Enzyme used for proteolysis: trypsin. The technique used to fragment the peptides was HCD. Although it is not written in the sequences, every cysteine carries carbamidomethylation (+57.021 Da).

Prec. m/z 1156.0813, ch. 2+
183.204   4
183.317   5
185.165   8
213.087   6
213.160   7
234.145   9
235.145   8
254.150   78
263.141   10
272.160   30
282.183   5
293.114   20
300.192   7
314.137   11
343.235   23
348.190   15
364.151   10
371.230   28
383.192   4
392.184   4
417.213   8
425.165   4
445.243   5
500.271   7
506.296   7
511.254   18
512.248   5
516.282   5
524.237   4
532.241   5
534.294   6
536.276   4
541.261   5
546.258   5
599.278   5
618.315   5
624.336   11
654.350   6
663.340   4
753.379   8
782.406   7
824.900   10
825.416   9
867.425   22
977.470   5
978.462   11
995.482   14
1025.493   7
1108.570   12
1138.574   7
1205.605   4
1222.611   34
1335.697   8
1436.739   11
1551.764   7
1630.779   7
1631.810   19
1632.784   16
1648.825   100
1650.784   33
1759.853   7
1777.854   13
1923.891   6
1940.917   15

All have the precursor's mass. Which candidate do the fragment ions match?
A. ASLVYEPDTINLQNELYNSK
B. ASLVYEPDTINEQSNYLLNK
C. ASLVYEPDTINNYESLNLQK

Answer: A, ASLVYEPDTINLQNELYNSK. The number of matched b and y ions is 19 for A, 13 for B and 14 for C.

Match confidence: 0.99
Fragment ions:
internal LV-CO	185.165
internal PD	213.087
internal LV	213.160
y2	234.145
internal VY-CO	235.145
b3-H2O	254.150
internal VY	263.141
b3	272.160
internal SLV-H2O	282.183
internal YE	293.114
internal SLV	300.192
internal PDT	314.137
a4	343.235
y3	348.190
b4	371.230
internal VYE	392.184
a5	506.296
y4	511.254
b5-H2O	516.282
b5	534.294
internal PDTIN	541.261
y5	624.336
internal PDTINL	654.350
b6	663.340
y6	753.379
y7	867.425
y8-H2O	977.470
y8-NH3	978.462
y8	995.482
y9	1108.570
y10	1222.611
y11	1335.697
y12	1436.739
y13	1551.764
y14-NH3	1631.810
y14	1648.825
y15-H2O	1759.853
y15	1777.854
y16-NH3	1923.891
y16	1940.917